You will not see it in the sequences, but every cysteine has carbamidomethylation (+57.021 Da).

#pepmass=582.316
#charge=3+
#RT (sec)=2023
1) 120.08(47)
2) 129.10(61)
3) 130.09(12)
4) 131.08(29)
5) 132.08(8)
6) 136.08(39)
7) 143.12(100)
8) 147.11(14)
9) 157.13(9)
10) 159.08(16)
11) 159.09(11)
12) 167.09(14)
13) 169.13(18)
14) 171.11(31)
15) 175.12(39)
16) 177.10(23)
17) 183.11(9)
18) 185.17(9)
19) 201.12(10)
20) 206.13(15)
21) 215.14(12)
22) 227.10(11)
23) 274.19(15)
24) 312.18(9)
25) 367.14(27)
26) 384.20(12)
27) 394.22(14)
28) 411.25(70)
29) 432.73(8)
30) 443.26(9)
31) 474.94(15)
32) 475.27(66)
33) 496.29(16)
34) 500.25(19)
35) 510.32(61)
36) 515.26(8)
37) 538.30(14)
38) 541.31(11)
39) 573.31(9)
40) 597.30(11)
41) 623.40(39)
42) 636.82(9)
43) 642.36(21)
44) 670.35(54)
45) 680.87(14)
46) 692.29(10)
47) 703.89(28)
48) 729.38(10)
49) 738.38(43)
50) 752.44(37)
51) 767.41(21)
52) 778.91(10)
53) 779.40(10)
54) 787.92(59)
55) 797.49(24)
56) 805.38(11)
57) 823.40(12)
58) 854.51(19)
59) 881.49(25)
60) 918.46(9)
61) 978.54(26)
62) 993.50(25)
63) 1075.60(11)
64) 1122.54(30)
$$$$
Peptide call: GLVDREPPEELVHRV
How sure: confident, 99%
PTMs: none | Formula: C76H125N23O24 | Share of listed intensity explained: 55% | Bond coverage: 12 of 14 | Observed mass: 1743.926 Da | Stretches of unproven order: G1-L2, R14-V15
Fragment matches: 143.12 (a2) | 171.11 (b2) | 206.13 (y3++) | 227.10 (EP internal) | 274.19 (y2) | 384.20 (b7++) | 394.22 (y3-NH3) | 411.25 (y3) | 432.73 (b8++) | 500.25 (VDRE internal) | 510.32 (y4) | 538.30 (y9++) | 541.31 (b5) | 623.40 (y5) | 642.36 (a6) | 670.35 (b6) | 680.87 (y11++) | 729.38 (y12-H2O++) | 738.38 (y12++) | 752.44 (y6) | 767.41 (b7) | 778.91 (y13-H2O++) | 779.40 (y13-NH3++) | 787.92 (y13++) | 881.49 (y7) | 978.54 (y8) | 993.50 (b9) | 1075.60 (y9) | 1122.54 (b10)

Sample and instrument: organism=Homo sapiens. Sample details: strain: primary adipose-derived stem cells; medium: StemPro E8 serum- and albumin-free medium; time: 24 h preconditioning; method: nanoUPLC C18 reversed phase, Q Exactive Plus, positive mode, label-free. Fragmentation | HCD.